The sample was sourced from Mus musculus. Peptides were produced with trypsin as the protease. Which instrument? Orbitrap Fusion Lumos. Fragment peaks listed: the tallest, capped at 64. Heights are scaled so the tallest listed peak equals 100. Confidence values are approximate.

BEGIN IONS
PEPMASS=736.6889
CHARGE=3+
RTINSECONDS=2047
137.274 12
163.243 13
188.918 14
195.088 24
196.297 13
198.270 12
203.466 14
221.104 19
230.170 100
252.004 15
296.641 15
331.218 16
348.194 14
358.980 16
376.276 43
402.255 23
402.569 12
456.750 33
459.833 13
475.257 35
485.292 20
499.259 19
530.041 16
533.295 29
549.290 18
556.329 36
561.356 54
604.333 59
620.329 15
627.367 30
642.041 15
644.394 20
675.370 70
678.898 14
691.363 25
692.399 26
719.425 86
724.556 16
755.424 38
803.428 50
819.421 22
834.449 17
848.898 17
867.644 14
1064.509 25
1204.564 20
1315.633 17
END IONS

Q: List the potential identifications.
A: (+229.16)-TAMAAQHGM(+15.99)DDDGTGQK(+229.16) - 0.99

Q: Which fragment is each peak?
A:
195.088	HG internal
230.170	whole tag
331.218	b1
376.276	y1
402.255	b2
499.259	b8(2+)
533.295	b3
561.356	y3
604.333	b4
644.394	y4-18
675.370	b5
719.425	y5
803.428	b6
834.449	y6
1064.509	y8
1204.564	y10-64